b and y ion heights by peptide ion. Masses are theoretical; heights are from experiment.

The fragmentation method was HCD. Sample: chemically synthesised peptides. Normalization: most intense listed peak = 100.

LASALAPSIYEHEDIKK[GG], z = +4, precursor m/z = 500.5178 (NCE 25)
131.081 3 y1 2+
185.128 11 b2
272.160 10 b3
343.198 19 b4
389.251 2 y2
442.235 4 y6 2+
456.282 19 b5
491.584 100 y11 3+
502.335 3 y3
506.757 2 y7 2+
515.263 3 y12 3+
527.319 9 b6
588.288 20 y8 2+
617.362 3 y4
644.830 15 y9 2+
688.346 34 y10 2+
711.404 1 b8
736.873 69 y11 2+
746.404 5 y5
772.391 9 y12 2+
828.933 4 y13 2+
864.452 1 y14 2+
883.463 4 y6
1012.506 2 y7
1175.569 2 y8

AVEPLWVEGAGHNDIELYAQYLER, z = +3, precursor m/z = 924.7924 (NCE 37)
171.113 100 b2
175.119 42 y1
304.162 13 y2
417.246 16 y3
510.292 3 b5
528.280 1 y8 2+
580.309 30 y4
696.372 5 b6
708.367 27 y5
738.349 2 b14 2+
779.405 60 y6
832.407 9 y13 2+
860.918 3 y14 2+
896.437 2 y15 2+
915.955 2 b17 2+
924.947 9 y16 2+
942.468 59 y7
989.469 8 y17 2+
1039.003 9 y18 2+
1052.541 1 b10
1055.552 43 y8
1132.043 6 y19 2+
1184.595 50 y9
1188.585 2 y20 2+
1237.111 3 y21 2+
1297.679 27 y10
1301.632 1 y22 2+
1412.706 19 y11
1526.749 27 y12
1663.807 7 y13
1720.829 11 y14
1791.866 2 y15
1848.887 7 y16
1977.930 4 y17

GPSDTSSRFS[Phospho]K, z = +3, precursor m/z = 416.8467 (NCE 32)
147.113 13 y1
155.081 100 b2
242.114 14 b3
357.140 5 b4
468.215 3 b9 2+
791.345 3 y6

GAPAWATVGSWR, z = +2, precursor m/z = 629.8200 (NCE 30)
129.066 3 b2
175.119 6 y1
226.119 20 b3
297.156 16 b4
361.198 3 y2
448.230 7 y3
481.746 4 y8 2+
483.235 12 b5
505.252 37 y4
554.272 6 b6
565.791 64 y10 2+
604.320 20 y5
705.368 64 y6
754.388 5 b8
776.405 100 y7
962.484 89 y8
1033.521 34 y9
1130.574 9 y10

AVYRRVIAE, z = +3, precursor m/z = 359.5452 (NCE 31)
148.060 36 y1
171.113 11 b2
219.098 10 y2
323.693 100 b5 2+
373.227 53 b6 2+
429.769 56 b7 2+
453.761 46 y7 2+
465.288 12 b8 2+
503.296 28 y8 2+
646.378 3 b5
858.531 8 b7

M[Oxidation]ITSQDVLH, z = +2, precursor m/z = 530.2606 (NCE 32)
156.077 74 y1
261.127 39 b2
269.161 43 y2
362.174 14 b3
368.229 11 y3
483.256 15 y4
611.315 9 y5
692.292 5 b6
698.347 34 y6
799.394 100 y7
904.444 6 b8
912.479 8 y8